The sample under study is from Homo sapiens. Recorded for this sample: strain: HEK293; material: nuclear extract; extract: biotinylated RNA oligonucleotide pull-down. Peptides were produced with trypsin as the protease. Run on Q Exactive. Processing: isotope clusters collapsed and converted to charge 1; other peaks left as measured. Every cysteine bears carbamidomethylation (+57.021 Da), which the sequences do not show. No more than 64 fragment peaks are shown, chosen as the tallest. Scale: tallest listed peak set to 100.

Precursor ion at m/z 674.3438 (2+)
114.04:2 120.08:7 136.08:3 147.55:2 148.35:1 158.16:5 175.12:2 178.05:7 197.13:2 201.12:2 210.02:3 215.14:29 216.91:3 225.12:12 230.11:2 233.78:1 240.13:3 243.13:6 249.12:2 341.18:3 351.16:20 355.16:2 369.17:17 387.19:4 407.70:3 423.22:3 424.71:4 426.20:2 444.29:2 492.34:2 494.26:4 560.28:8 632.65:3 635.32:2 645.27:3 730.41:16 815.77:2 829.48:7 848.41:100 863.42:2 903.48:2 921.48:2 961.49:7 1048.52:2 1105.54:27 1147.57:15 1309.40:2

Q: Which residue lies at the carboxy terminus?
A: It is lysine (K).

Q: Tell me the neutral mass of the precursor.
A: (m/z − 1.00728) × 2 = 1346.673 Da.

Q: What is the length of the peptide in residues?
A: It contains 12 residues.

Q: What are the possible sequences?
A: ELGSLPQEAFEK 99%

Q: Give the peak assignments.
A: {"120.08": "Imm-F", "215.14": "a2", "225.12": "b2-H2O", "243.13": "b2", "369.17": "b4-H2O", "387.19": "b4", "423.22": "y3", "424.71": "y7++", "494.26": "y4", "848.41": "y7", "961.49": "y8", "1048.52": "y9", "1105.54": "y10"}

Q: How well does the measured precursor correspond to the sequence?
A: We calculate m/z 674.3432, so the error is +0.9 ppm.

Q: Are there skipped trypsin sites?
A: None.

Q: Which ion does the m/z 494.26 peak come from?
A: m/z 494.26 is identified as y4, representing the last 4 residues (AFEK), charge 1+.

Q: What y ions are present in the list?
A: y3, y4, y7, y8, y9 and y10.